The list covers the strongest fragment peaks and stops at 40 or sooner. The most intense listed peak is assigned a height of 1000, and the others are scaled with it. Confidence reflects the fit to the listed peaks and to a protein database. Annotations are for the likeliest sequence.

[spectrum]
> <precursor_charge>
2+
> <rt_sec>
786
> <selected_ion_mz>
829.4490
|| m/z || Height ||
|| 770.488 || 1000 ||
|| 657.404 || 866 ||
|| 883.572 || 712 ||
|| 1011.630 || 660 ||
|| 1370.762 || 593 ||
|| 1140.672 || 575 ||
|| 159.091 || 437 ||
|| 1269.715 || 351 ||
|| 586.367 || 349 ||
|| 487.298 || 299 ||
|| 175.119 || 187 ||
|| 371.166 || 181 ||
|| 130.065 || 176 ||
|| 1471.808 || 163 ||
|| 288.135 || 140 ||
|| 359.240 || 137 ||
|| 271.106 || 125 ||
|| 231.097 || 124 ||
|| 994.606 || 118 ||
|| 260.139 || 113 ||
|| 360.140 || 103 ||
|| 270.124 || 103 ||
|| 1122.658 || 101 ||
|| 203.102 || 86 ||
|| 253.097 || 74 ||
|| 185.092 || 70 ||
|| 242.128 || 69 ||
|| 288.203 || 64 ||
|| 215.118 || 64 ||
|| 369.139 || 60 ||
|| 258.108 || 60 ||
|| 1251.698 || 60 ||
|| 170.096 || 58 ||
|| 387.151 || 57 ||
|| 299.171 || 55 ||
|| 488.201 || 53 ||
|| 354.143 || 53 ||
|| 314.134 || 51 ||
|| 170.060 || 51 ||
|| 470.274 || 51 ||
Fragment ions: y1 +R 175.119 | y2 +I 288.203 | y3 +A 359.240 | y4 +Q 487.298 | y5 +V 586.367 | y6 +A 657.404 | y7 +L 770.488 | y8 +L 883.572 | y9 +Q 1011.630 | y10 +E 1140.672 | y11 +E 1269.715 | y12 +T 1370.762 | y13 +T 1471.808 | b2 +WT 288.135 | y4-17 470.274 | y9-17 994.606 | y10-18 1122.658 | y11-18 1251.698 | b2-18 270.124 | a2 260.139 | internal-TT-18 185.092 | internal-TT 203.102 | internal-TE 231.097 | internal-EQ 258.108 | internal-AVQ 299.171 | internal-TEE 360.140 | internal-EEQ-18 369.139 | internal-EEQ 387.151 | internal-TEEQ 488.201 | Imm-W 159.091
Possible peptides:
- WTTEEQLLAVQAIR, very high
Error: -0.0 ppm
Explained intensity: 90%
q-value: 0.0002
Neutral mass: 1656.883 Da
Order not shown by the fragments: none

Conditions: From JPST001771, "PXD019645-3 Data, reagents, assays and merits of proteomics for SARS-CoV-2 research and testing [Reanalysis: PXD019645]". Sample details: material: cells. Enzymatic digestion was performed using trypsin. Mass spectrometer: Orbitrap Fusion Lumos.